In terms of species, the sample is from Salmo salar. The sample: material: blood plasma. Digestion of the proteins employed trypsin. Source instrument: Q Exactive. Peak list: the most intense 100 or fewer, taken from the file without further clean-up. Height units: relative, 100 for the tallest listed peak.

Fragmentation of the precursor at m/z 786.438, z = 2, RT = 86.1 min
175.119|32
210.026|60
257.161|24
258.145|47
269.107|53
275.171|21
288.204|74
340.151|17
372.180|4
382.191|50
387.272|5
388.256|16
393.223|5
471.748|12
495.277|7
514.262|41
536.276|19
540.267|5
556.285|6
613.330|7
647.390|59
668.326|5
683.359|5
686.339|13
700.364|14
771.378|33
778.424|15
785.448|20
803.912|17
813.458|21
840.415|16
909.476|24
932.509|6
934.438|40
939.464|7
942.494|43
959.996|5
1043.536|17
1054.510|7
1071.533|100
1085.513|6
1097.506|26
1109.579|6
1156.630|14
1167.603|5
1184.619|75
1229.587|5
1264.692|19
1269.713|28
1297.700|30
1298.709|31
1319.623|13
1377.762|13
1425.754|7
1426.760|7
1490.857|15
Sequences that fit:
* RLEDVSLEELIQK, almost certain
Modified residues: none; Theoretical neutral mass: 1570.8566 Da; Bond coverage: 8 of 12; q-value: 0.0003; Taxon: Salmo salar; Observed mass: 1570.861 Da
Assigned peaks: 1071.533: b9, 1184.619: b10, 258.145: y2-NH3, 942.494: b8, 514.262: b4, 1298.709: b11 isotope, 1297.700: b11, 1269.713: a11, 257.161: y2-H2O, 275.171: y2, 1043.536: a9, 388.256: y3, 700.364: b6, 471.748: b8++, 1054.510: b9-NH3, 1426.760: b12 isotope, 613.330: b5, 1425.754: b12